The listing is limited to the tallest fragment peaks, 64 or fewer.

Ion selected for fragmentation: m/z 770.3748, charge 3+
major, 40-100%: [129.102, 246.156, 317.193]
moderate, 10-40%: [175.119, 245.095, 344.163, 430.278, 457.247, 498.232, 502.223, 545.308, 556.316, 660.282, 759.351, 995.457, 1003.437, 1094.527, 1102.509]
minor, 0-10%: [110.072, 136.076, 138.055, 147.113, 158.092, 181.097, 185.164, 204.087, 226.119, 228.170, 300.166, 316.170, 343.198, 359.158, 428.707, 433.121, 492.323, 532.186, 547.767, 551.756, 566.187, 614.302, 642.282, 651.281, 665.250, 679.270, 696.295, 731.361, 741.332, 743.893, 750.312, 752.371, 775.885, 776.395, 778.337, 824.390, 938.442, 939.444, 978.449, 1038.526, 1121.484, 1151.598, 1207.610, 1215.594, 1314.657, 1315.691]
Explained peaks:
- 175.119: y1+
- 246.156: y2+
- 317.193: y3+
- 430.278: y4+
- 545.308: y5+
- 696.295: y6+
- 824.390: y7+
- 938.442: y8+
- 995.457: y9+
- 498.232: y9++
- 1094.527: y10+
- 547.767: y10++
- 1207.610: y11+
- 775.885: y14++
- 228.170: b2+
- 343.198: b3+
- 660.282: b6+
- 759.351: b7+
- 428.707: b8++
- 1003.437: b9+
- 502.223: b9++
- 1102.509: b10+
- 551.756: b10++
- 1215.594: b11+
- 1314.657: b12+
- 158.092: y1-NH3+
- 300.166: y3-NH3+
- 679.270: y6-NH3+
- 741.332: b7-H2O+
- 939.444: b9-CH4SO+
- 1151.598: b11-CH4SO+
- 731.361: a7+
- 245.095: PM[+15.9949] internal
- 344.163: VPM[+15.9949] internal
- 433.121: DSDD internal
- 457.247: PM[+15.9949]VL internal
- 556.316: PM[+15.9949]VLV internal
Ranked matches: {"VKDSDDVPM[+15.9949]VLVGNKC[+47.9847]DLAAR": "moderate", "VKDSDDVP[+15.9949]MVLVGNKC[+47.9847]DLAAR": "very low"}
Too few site-determining ions to place the modification firmly.

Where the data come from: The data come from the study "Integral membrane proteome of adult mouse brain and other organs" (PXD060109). The sample originates from Mus musculus. The sample: genotype: wild type; material: forebrain; extract: integral membrane fraction (carbonate-extracted); time: adult. The digesting enzyme was trypsin.